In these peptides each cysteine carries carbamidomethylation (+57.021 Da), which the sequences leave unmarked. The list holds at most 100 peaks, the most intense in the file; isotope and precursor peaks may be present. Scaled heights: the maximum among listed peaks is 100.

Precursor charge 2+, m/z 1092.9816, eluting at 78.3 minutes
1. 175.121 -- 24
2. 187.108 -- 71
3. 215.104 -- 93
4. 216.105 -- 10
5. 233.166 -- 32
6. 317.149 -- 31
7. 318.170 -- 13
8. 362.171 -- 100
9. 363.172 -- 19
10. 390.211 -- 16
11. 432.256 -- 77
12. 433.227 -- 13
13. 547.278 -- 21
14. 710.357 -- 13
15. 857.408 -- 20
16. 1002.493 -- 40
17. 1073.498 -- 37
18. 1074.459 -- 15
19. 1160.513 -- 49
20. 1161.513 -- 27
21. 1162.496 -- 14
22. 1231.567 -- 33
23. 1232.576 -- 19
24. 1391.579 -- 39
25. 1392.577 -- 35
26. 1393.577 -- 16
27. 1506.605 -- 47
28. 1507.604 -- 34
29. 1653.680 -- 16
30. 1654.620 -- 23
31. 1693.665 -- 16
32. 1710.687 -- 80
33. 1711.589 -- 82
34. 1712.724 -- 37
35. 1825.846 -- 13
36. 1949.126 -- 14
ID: DVFIGFDCASSEFYDKER (prob. 50%); alternatively DVFLGFDCASSEFYDKER (prob. 50%)
Assignments for the leading candidate:
y1: 175.121
a2: 187.108
b2: 215.104
b2 isotope: 216.105
b3: 362.171
b3 isotope: 363.172
y3: 432.256
y4: 547.278
y5: 710.357
y6: 857.408
y8: 1073.498
y9: 1160.513
y9 isotope: 1161.513
y10: 1231.567
y10 isotope: 1232.576
y11: 1391.579
y11 isotope: 1392.577
y11 2nd isotope: 1393.577
y12: 1506.605
y12 isotope: 1507.604
y13: 1653.680
y14-NH3: 1693.665
y14: 1710.687

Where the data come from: Taxon: Streptococcus pneumoniae TIGR4. Experimental condition: strain: TIGR4; material: purified 70S ribosome; extract: in-gel trypsin digest, three gel slices. Enzymatic digestion was performed using trypsin. Analysis was carried out on Q Exactive HF.